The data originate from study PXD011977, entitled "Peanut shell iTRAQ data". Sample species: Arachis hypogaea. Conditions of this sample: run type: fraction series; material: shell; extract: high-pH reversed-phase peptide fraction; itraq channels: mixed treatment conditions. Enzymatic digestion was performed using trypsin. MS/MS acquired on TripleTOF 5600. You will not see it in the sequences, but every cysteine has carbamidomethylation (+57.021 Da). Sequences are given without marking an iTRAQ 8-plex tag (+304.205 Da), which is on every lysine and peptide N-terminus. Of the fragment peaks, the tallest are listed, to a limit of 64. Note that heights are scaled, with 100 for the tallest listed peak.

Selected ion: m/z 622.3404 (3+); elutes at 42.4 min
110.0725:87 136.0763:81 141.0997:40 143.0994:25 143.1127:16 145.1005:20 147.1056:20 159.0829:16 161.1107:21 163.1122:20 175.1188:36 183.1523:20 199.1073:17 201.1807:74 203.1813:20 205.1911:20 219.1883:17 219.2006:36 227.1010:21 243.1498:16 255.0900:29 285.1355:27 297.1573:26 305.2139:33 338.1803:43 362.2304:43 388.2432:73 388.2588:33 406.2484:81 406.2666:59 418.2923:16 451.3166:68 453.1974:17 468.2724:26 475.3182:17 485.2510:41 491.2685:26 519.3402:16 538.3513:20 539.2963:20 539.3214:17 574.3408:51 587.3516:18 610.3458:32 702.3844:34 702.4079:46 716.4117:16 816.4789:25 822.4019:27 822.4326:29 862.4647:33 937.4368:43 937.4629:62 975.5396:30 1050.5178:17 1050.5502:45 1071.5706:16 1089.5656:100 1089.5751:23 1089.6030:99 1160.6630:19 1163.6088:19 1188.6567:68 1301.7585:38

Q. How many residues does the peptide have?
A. 13 residues.

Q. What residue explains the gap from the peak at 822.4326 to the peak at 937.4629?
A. Observed difference: 115.0303. Matching residue: aspartate (D). Residue mass: 115.0269.

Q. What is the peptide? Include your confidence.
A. TPAQLLDSLHFYR - very high

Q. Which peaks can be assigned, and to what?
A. y1 175.1188, y2 338.1803, y3 485.2510, y6 822.4326, y7 937.4629, y8 1050.5502, y9 1163.6088, b1 406.2666, b3 574.3408, b4 702.4079, a2 475.3182, int PAQ 297.1573, imm. H 110.0725, imm. Y 136.0763, cleaved tag 305.2139

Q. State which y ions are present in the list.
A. y1, y2, y3, y6, y7, y8 and y9.